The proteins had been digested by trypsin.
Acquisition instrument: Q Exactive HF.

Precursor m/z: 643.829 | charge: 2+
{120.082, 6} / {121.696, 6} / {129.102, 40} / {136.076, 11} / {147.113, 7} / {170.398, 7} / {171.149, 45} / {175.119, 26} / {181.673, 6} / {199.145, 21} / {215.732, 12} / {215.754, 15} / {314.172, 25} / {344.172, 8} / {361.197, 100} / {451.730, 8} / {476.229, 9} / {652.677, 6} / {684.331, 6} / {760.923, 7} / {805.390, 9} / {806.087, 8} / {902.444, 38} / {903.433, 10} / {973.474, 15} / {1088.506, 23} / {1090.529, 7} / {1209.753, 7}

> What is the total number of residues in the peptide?
11 residues in total.

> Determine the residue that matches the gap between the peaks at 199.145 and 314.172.
The spacing of 115.027 matches aspartate (D), whose residue mass is 115.027.

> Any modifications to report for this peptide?
Modifications to report: none.

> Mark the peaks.
y1 175.119, y2 361.197, y3 476.229, y6 805.390, y7 902.444, y7 2+ 451.730, y8 973.474, y9 1088.506, b2 199.145, b3 314.172, y2-NH3 344.172, a2 171.149

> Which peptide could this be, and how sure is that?
1) VVDAPSNKDWR | confident

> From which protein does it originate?
Glyceraldehyde-3-phosphate dehydrogenase (IFM46972_04506, A0A8H3NNS8, Aspergillus udagawae), residues 226 to 236; it is shared, with other genes numbering 7.